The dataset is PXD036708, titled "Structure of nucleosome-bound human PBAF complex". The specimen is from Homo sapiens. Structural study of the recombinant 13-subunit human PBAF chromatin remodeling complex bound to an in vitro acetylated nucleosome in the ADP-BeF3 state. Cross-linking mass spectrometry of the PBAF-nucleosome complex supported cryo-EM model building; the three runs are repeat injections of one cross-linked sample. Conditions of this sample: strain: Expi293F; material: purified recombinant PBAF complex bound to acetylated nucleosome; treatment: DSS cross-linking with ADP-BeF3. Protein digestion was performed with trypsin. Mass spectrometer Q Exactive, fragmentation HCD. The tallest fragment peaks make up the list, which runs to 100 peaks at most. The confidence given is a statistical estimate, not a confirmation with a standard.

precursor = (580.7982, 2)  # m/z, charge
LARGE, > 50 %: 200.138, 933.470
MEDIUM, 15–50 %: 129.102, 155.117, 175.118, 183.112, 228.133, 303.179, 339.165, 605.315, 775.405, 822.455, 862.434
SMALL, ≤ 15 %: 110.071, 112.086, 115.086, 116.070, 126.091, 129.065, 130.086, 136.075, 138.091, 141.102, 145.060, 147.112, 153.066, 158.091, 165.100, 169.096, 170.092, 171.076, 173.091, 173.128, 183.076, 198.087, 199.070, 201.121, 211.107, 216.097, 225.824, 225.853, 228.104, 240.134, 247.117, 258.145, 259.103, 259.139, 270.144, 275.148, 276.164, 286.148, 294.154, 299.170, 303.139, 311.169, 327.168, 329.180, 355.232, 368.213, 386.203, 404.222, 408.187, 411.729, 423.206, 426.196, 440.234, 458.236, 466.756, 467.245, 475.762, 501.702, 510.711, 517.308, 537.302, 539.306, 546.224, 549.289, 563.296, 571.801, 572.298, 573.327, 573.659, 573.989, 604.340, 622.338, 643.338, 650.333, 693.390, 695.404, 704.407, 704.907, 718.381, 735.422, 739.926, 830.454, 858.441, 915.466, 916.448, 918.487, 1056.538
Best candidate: NIASGNSLQTR (prob. 90%)
Calculated monoisotopic mass: 1159.5945 Da | Explained intensity: 58% | Source protein: Importin subunit alpha-5 (KPNA1, P52294) | Protein's organism: Homo sapiens
Peak annotations:
mz,ion
112.09,immonium R-NH3
145.06,SG internal
158.09,y1-NH3
173.13,SL-CO internal
175.12,y1
183.11,SL-H2O internal
198.09,ASG-H2O internal
200.14,a2
201.12,SL internal
211.11,b2-NH3
216.10,ASG internal
228.13,b2
259.10,SGN internal
259.14,y2-NH3
276.16,y2
299.17,b3
311.17,SLQ-H2O internal
329.18,SLQ internal
386.20,b4
404.22,y3
423.21,y8-NH3++
426.20,b5-NH3
458.24,y9-H2O++
467.25,y9++
517.31,y4
571.80,parent-H2O++
572.30,parent-H2O++ isotope
604.34,y5
718.38,y6
775.41,y7
862.43,y8
915.47,y9-H2O
916.45,y9-NH3
933.47,y9